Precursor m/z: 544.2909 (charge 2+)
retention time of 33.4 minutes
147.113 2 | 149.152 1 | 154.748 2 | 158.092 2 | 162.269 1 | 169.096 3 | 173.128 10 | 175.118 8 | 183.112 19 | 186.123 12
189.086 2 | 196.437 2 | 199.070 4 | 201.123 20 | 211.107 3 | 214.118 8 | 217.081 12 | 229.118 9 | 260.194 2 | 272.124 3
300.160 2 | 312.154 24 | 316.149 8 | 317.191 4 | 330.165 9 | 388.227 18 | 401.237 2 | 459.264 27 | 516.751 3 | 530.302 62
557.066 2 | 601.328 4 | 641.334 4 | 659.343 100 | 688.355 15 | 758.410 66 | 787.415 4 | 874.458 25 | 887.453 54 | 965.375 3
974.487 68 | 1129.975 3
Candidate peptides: {"ISEVEAAAAAR": "firm"}
Molecular formula: C45H78N14O17; Monoisotopic mass: 1086.5669 Da; Explained intensity: 86%; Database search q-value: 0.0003; Residues whose order the peaks leave open: none
Interpreted peaks:
158.092,y1-17
173.128,a2
175.118,y1
183.112,b2-18
189.086,SE-28 internal
199.070,SE-18 internal
201.123,b2
211.107,EV-18 internal
214.118,AAA internal
217.081,SE internal
229.118,EV internal
272.124,EAA internal
300.160,y3-17
312.154,b3-18
316.149,SEV internal
317.191,y3
330.165,b3
388.227,y4
459.264,y5
530.302,y6
641.334,y7-18
659.343,y7
758.410,y8
887.453,y9
974.487,y10

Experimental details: Sample origin: Arabidopsis thaliana. enzyme=trypsin.